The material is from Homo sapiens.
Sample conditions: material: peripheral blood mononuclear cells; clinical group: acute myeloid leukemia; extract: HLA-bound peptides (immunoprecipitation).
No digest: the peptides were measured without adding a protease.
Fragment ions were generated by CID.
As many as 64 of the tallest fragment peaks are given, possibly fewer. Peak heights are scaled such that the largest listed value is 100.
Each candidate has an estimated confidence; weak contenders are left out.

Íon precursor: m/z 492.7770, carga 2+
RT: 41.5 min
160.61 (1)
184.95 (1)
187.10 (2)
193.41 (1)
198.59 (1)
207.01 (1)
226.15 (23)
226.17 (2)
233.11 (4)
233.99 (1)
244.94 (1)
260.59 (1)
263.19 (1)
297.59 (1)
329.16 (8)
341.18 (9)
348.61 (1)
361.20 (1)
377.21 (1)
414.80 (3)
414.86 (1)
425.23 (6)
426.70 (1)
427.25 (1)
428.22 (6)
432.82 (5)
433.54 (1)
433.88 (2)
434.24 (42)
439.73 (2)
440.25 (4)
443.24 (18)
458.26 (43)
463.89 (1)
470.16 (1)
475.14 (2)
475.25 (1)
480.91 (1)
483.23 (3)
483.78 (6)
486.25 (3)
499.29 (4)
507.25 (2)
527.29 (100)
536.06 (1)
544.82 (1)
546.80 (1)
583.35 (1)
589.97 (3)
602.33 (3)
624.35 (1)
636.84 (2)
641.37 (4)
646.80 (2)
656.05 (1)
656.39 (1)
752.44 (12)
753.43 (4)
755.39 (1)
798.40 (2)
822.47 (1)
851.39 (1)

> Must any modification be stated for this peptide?
No, none to report.

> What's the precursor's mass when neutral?
983.539 Da. Working: subtract the proton mass 1.00728 from the m/z, then multiply by 2.

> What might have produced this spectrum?
  RGDVVPKDV: 0.99

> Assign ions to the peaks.
226.15 = PK internal | 233.11 = y2 | 329.16 = b3 | 341.18 = PKD internal | 361.20 = y3 | 377.21 = y7-H2O(2+) | 425.23 = b8-H2O(2+) | 428.22 = b4 | 434.24 = b8(2+) | 440.25 = y4-H2O | 458.26 = y4 | 483.78 = p-H2O(2+) | 527.29 = b5 | 624.35 = b6 | 656.39 = y6 | 752.44 = b7

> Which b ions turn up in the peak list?
b3, b4, b5, b6, b7 and b8.

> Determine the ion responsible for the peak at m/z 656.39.
It is y6 at m/z 656.39: the last 6 residues (VVPKDV), charge 1+.